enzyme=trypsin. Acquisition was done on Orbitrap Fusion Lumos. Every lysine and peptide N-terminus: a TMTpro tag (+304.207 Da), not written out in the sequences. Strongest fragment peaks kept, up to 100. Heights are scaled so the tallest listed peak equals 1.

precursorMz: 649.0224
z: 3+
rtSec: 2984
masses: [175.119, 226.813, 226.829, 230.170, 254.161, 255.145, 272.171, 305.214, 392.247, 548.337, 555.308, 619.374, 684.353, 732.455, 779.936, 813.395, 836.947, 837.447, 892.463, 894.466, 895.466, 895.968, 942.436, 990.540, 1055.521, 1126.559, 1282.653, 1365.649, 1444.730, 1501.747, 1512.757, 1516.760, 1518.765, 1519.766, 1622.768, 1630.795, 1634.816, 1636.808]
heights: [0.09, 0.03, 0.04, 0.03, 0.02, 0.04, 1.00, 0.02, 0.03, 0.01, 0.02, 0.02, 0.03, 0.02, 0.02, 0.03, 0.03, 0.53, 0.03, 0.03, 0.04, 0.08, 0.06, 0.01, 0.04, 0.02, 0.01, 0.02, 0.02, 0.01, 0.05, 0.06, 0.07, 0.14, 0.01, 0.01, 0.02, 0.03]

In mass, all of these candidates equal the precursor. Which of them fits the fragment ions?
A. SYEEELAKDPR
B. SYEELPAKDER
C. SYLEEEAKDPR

A = SYEEELAKDPR. Matched b and y ion counts: 11 for A, 5 for B and 8 for C.

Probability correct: 0.99
Identified fragments:
272.17	y2
837.45	b9^2
175.12	y1
942.44	b5
255.15	y2-NH3
1055.52	b6
813.40	b4
392.25	b1
684.35	b3
1126.56	b7
254.16	y2-H2O
619.37	int AKD
732.46	int LAKD
779.94	b8^2
305.21	tag ion
555.31	b2
548.34	int KD